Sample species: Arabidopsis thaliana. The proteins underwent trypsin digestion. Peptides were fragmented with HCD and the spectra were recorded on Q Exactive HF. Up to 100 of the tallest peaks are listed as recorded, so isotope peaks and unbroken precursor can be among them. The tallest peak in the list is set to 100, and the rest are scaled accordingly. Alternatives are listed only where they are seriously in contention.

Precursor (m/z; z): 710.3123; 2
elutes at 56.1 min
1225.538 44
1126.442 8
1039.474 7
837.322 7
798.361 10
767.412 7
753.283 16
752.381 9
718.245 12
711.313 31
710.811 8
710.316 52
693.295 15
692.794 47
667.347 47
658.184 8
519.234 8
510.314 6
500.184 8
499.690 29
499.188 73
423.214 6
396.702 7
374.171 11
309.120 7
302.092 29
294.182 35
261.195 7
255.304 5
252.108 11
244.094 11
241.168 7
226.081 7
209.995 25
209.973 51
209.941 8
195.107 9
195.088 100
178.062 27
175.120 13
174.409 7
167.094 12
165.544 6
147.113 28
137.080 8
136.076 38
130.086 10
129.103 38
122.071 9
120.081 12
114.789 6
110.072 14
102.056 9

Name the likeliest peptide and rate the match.
GHGENEEPFEFK [confident]

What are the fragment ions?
{"195.088": "b(2)+", "710.316": "prec++", "667.347": "y(5)+", "1225.538": "y(10)+", "129.103": "y(1)-H2O+", "294.182": "y(2)+", "147.113": "y(1)+", "753.283": "b(7)+", "110.072": "H immonium", "120.081": "F immonium", "167.094": "a(2)+", "374.171": "int EPF", "252.108": "b(3)+", "130.086": "y(1)-NH3+", "102.056": "E immonium", "1126.442": "b(10)+", "1039.474": "y(8)+"}

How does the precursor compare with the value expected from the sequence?
The error is -0.1 ppm relative to the theoretical m/z of 710.3124.

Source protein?
Peptidyl-prolyl cis-trans isomerase FKBP62 (FKBP62, Q38931), residues 311 to 322; the same sequence is also encoded elsewhere (other genes: 3).